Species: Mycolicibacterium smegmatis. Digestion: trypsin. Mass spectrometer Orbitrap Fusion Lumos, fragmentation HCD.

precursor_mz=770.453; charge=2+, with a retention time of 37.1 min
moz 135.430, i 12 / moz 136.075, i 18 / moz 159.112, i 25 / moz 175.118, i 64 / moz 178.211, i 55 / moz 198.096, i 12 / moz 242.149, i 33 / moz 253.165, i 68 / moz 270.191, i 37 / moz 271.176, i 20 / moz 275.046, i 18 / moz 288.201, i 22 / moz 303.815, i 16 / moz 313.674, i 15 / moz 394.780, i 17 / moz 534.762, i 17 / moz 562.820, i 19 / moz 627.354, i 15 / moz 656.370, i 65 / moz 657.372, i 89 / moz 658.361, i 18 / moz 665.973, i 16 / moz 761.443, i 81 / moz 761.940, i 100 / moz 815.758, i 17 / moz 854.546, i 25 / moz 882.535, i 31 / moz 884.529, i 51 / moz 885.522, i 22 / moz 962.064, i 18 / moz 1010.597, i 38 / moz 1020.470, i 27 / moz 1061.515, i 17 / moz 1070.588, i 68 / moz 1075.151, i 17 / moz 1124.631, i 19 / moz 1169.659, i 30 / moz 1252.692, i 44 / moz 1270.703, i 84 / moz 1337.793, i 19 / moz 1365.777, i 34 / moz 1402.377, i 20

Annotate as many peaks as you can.
y1 +R at 175.118 | y2 +I at 288.201 | y5 +QNQ at 658.361 | y7 +LI at 884.529 | y9 +GE at 1070.588 | y10 +V at 1169.659 | y11 +T at 1270.703 | b2 +LR at 270.191 | b6 at 656.370 | b8 +LI at 882.535 | b9 +Q at 1010.597 | b10 +N at 1124.631 | b10^2 at 562.820 | b11 +Q at 1252.692 | b12 +I at 1365.777 | y2-NH3 at 271.176 | b2-NH3 at 253.165 | precursor-H2O^2 at 761.443 | precursor-NH3^2 at 761.940 | internal-IQ at 242.149

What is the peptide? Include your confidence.
1) LRTVGELIQNQIR (confident)

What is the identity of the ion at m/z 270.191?
Assignment for m/z 270.191: b2, i.e. the first 2 residues (LR), charge 1+.